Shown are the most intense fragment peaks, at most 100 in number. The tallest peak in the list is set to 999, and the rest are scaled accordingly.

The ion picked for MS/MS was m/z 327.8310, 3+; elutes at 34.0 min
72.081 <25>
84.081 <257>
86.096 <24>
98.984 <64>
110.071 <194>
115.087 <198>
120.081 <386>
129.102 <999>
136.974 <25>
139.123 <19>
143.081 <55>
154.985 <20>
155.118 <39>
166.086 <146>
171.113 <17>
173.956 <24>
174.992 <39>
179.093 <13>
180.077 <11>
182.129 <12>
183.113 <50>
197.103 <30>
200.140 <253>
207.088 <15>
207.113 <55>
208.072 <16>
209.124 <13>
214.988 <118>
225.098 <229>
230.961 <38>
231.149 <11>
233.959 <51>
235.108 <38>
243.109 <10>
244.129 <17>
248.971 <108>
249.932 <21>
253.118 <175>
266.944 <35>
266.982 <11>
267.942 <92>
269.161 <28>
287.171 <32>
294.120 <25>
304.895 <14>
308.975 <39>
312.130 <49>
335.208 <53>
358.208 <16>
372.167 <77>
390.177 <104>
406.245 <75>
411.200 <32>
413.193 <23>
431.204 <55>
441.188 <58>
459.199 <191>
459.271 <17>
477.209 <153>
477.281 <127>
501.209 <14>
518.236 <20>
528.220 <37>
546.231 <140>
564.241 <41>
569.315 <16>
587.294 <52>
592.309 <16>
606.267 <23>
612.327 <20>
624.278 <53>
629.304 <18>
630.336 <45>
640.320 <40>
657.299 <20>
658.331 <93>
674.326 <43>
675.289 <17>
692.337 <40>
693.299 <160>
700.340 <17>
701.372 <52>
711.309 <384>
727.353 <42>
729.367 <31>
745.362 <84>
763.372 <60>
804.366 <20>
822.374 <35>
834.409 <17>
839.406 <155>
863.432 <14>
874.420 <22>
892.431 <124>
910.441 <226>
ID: AAKSFSHSF
Conf.: very strong, 99%
Formula: C45H64N12O13; Precursor error: -0.4 ppm; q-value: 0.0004; Protein's organism: Homo sapiens; Neutral mass: 980.471 Da
Marked peaks: 120.08 -> F immonium, 711.31 -> y6, 84.08 -> K-NH3 immonium, 200.14 -> internal-AK, 225.10 -> internal-SH, 910.44 -> y8, 115.09 -> a2, 110.07 -> H immonium, 459.20 -> y4-H2O, 253.12 -> y2, 693.30 -> y6-H2O, 839.41 -> y7, 477.21 -> y4, 166.09 -> y1, 892.43 -> y8-H2O, 390.18 -> y3, 372.17 -> y3-H2O, 143.08 -> b2, 624.28 -> y5, 701.37 -> a7, 312.13 -> internal-SHS, 235.11 -> y2-H2O, 822.37 -> y7-NH3, 411.20 -> y7-H2O++, 287.17 -> internal-AKS, 729.37 -> b7, 197.10 -> internal-SH-CO, 269.16 -> internal-AKS-H2O, 294.12 -> internal-SHS-H2O, 606.27 -> y5-H2O, 358.21 -> b4, 592.31 -> b6, 207.09 -> internal-SH-H2O

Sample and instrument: Organisms in this study: Homo sapiens and Human immunodeficiency virus 1. Sample preparation did not include digestion with a protease. The data come from Q Exactive HF.